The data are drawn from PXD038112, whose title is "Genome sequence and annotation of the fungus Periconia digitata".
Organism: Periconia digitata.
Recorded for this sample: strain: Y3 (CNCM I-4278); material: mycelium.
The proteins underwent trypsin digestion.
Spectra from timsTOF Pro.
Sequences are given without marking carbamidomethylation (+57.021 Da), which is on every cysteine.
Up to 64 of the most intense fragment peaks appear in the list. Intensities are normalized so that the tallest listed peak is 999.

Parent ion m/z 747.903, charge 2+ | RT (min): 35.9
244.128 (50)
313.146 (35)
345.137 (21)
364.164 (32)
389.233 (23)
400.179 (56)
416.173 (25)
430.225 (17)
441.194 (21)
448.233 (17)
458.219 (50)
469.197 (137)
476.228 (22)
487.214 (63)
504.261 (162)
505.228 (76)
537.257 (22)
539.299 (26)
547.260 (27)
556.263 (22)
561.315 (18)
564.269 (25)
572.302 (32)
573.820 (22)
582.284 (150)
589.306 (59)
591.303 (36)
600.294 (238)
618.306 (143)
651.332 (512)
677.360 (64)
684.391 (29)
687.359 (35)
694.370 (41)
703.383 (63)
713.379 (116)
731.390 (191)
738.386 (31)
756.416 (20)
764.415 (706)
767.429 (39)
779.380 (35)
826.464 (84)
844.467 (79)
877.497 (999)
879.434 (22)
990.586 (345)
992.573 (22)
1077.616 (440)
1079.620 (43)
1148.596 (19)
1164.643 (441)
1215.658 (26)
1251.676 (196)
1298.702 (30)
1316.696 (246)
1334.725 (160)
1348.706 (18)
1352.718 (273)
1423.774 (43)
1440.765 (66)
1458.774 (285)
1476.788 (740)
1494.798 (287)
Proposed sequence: AATSSSIIIFDLEK, 99%
Modifications: none; Intensity explained: 70%; Bond coverage: 12 of 13; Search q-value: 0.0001; Source protein: Guanine nucleotide-binding protein subunit beta-like protein (PDIGIT_LOCUS3301, A0A9W4U5K9); Taxon: Periconia digitata; Residues the ladder does not order: L12-E13
Identified fragments: 877.497 = y7+ | 764.415 = y6+ | 651.332 = y5+ | 1164.643 = y10+ | 1077.616 = y9+ | 990.586 = y8+ | 1494.798 = prec+ | 1352.718 = y12+ | 600.294 = b7-H2O+ | 1251.676 = y11+ | 731.390 = b8+ | 504.261 = y4+ | 1334.725 = y12-H2O+ | 618.306 = b7+ | 713.379 = b8-H2O+ | 826.464 = b9-H2O+ | 844.467 = b9+ | 505.228 = b6+ | 487.214 = b6-H2O+ | 703.383 = y13-H2O++ | 400.179 = b5-H2O+ | 244.128 = b3+ | 1423.774 = y13+ | 313.146 = b4-H2O+ | 389.233 = y3+ | 573.820 = y10-H2O++ | 1348.706 = b13+